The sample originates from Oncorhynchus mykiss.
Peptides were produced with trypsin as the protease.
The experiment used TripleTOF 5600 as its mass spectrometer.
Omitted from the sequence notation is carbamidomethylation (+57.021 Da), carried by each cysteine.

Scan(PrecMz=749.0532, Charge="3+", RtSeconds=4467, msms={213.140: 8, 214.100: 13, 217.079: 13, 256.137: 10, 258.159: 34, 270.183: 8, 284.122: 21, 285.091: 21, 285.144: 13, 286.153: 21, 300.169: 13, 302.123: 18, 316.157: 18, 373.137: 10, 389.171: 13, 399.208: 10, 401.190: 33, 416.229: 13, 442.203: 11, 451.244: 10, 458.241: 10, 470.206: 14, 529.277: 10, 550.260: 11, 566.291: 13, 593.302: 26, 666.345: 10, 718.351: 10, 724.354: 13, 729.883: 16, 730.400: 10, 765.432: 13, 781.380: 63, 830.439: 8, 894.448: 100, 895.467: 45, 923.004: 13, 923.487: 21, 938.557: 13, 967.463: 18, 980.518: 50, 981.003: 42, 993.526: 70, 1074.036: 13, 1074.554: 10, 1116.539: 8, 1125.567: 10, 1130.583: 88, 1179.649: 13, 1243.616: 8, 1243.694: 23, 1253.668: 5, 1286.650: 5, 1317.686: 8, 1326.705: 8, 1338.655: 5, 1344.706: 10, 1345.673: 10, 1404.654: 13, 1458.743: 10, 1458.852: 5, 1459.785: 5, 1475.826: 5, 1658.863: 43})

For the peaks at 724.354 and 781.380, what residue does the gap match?
Gap of 57.026 observed, consistent with residue mass 57.021 for glycine (G).

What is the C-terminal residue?
Arginine, i.e. R.

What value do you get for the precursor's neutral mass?
2244.138 Da, which is the difference m/z − 1.00728 multiplied by 3.

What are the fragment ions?
y(5) = 593.302, y(6) +M = 724.354, y(7) +G = 781.380, y(8) +I = 894.448, y(9) +V = 993.526, y(10) +H = 1130.583, y(12) +TL = 1344.706, y(13) +N = 1458.743, y(13)++ = 729.883, y(15) +SL = 1658.863, y(17)++ +SV = 923.004, y(18)++ +D = 980.518, b(2) +VW = 286.153, y(12)-H2O = 1326.705, b(4)-H2O = 470.206, a(2) = 258.159, int. VIG = 270.183, int. DSVS = 389.171

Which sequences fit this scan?
VWDSVSLNTLHVIGMGVFDR (confidence 99%)

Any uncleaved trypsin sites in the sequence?
No.

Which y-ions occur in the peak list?
y5, y6, y7, y8, y9, y10, y12, y13, y15, y17 and y18.

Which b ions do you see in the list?
b2.

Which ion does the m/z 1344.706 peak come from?
The ion y(12) gives the peak at m/z 1344.706; it corresponds to the last 12 residues (TLHVIGMGVFDR), charge 1+.